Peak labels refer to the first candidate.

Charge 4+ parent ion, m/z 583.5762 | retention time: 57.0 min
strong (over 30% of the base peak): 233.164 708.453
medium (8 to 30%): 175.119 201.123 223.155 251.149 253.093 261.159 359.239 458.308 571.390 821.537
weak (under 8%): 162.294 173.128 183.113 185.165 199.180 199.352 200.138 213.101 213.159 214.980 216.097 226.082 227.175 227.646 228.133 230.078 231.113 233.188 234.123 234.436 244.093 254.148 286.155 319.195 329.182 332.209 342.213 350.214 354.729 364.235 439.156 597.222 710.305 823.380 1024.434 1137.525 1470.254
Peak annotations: {"175.119": "y1 +R", "359.239": "y3 +LA", "458.308": "y4 +V", "571.390": "y5 +L", "708.453": "y6 +H", "354.729": "y6++", "821.537": "y7 +I", "261.159": "b2 +IF", "342.213": "y3-NH3", "233.164": "a2", "173.128": "IS-CO internal", "183.113": "IS-H2O internal", "185.165": "LV-CO internal", "199.180": "II-CO internal", "200.138": "NI-CO internal", "201.123": "IS internal", "213.159": "LV internal", "216.097": "SAG internal", "223.155": "IH-CO internal", "226.082": "EN-H2O internal", "227.175": "II internal", "228.133": "NI internal", "244.093": "EN internal", "251.149": "IH internal", "253.093": "HD internal", "329.182": "ISAG internal", "364.235": "IIH internal", "439.156": "GEHD internal"}
Hits:
- IFISAGEHDLAENIIHLVLAR (90%)
PTMs: none | Calculated mass: 2330.2747 Da | Precursor mass error: +0.4 ppm | Explained intensity: 87% | Bond coverage: 7 of 20 | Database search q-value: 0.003 | Protein match: 3-methylmercaptopropionyl-CoA dehydrogenase (acd_2, A0A9W6LTH2) | Observed mass: 2330.276 Da | Order not shown by the fragments: I1-F2, I3-I14, L19-A20

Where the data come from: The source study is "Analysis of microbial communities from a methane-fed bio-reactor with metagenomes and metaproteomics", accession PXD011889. Urea lysis with sonication, reduction/alkylation, two-step trypsin digestion, high-pH reverse-phase fractionation pooled into four fractions; nanoLC (EASY-nLC 1000) C18 gradient, NSI, Q Exactive Plus data-dependent MS/MS (top 20). Sample conditions: organism: bioreactor microbial community (Methylocystis, Pseudoxanthomonas, Meiothermus); treatment: methane with selenate as electron acceptor. Digested with trypsin. Instrument used: Q Exactive Plus. Fragmentation used: HCD.